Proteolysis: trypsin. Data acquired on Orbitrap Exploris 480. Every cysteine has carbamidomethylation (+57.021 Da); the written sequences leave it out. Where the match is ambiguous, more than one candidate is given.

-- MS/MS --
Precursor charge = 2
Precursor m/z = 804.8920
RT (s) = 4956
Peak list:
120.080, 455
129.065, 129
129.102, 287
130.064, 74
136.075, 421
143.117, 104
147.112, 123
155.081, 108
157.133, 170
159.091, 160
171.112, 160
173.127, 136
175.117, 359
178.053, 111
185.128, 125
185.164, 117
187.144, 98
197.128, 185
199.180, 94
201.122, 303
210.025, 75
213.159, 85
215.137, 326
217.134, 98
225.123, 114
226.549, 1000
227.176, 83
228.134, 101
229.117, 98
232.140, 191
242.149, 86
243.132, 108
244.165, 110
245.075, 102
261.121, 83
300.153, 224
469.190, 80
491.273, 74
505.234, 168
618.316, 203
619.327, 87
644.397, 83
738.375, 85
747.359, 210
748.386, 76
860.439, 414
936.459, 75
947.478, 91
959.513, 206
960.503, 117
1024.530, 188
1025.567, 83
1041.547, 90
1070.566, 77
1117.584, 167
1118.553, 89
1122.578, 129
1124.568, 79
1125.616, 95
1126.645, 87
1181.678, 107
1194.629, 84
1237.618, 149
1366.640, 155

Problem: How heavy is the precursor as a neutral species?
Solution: First m/z − 1.00728, then × 2: 1607.769 Da.

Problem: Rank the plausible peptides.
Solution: EIEDYVLELGTDGR (confident)

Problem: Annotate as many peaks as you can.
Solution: 175.117 = y1 | 232.140 = y2 | 505.234 = y5 | 618.316 = y6 | 747.359 = y7 | 860.439 = y8 | 959.513 = y9 | 1122.578 = y10 | 1237.618 = y11 | 1366.640 = y12 | 243.132 = b2 | 225.123 = b2-H2O | 469.190 = b4-H2O | 215.137 = a2 | 300.153 = internal ELG | 136.075 = imm(Y)

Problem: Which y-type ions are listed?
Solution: y1, y2, y5, y6, y7, y8, y9, y10, y11 and y12.

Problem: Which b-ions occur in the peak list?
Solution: b2.

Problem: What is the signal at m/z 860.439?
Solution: m/z 860.439, ion y8, the last 8 residues (LELGTDGR), charge 1+.